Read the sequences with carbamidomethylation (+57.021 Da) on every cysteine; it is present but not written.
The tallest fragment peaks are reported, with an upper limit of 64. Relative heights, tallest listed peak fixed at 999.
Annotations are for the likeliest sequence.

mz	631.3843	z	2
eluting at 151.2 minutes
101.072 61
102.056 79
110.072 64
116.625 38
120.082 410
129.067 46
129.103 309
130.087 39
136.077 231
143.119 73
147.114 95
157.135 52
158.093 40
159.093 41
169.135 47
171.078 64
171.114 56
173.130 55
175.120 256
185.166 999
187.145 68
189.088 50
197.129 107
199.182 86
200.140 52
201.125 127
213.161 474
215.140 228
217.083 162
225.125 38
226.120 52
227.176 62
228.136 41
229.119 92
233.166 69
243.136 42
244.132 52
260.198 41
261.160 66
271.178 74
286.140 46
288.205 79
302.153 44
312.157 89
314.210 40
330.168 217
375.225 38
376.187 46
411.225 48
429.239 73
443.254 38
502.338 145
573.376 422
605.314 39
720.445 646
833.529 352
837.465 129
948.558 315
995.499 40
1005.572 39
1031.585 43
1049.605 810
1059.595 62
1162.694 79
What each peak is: immonium F 120.082, y1-NH3 158.093, y1 175.120, a2 185.166, int LT-CO 187.145, int TD-CO 189.088, int LT-H2O 197.129, int II-CO 199.182, int DL-CO 201.125, b2 213.161, int LT 215.140, int TD 217.083, int II 227.176, int DL 229.119, int LF-CO 233.166, int LF 261.160, y2-NH3 271.178, y2 288.205, int LTD-H2O 312.157, b3 314.210, int LTD 330.168, int DLF 376.187, b4-H2O 411.225, b4 429.239, int LTDL 443.254, y4 502.338, y5 573.376, y6 720.445, y7 833.529, y8 948.558, y9 1049.605, y10 1162.694
Sequence: VLTDLFATIIR (confidence 0.99)
PTMs: none
Elemental formula: C59H100N14O16
Precursor error: +7.8 ppm
Explained intensity: 76%
Bonds covered: 9 of 10
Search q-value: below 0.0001
Species: Candida albicans
Measured neutral mass: 1260.754 Da

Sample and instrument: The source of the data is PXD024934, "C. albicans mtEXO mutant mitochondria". This one is from Candida albicans. Sample details: material: isolated mitochondria; extract: FASP trypsin digest. Digestion was done with trypsin. The instrument in this experiment was LTQ Orbitrap Elite; ions were fragmented by HCD.